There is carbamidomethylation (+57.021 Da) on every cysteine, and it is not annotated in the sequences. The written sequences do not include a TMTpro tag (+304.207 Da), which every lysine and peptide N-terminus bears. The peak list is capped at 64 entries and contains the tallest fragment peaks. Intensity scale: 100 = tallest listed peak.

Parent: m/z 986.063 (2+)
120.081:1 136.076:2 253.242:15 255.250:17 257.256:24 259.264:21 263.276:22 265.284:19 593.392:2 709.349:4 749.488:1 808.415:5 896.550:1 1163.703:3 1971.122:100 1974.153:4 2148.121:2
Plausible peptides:
1. SMADVPLGFGVAAK 90%
Modifications: only the fixed ones | Monoisotopic mass: 1970.1156 Da | Share of listed intensity explained: 48% | Bonds covered: 5 of 13 | Observed mass: 1970.111 Da | Specificity: one end was not made by the enzyme | Order not fixed by the main ion series: S1-D4, P6-G8, G10-V11, A12-K14
Labelled peaks:
* 593.392 = y3
* 749.488 = y5
* 896.550 = y6
* 1163.703 = y9
* 709.349 = b4
* 808.415 = b5
* 1971.122 = precursor
* 120.081 = F immonium

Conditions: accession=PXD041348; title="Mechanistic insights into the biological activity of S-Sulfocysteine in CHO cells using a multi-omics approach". The sample was taken from Cricetulus griseus. The sample: run type: fraction series; strain: CHO-K1 GS; material: cells; extract: tryptic peptides, high pH reversed-phase fraction; fraction: fraction 4. Digest: trypsin. The instrument was timsTOF Pro.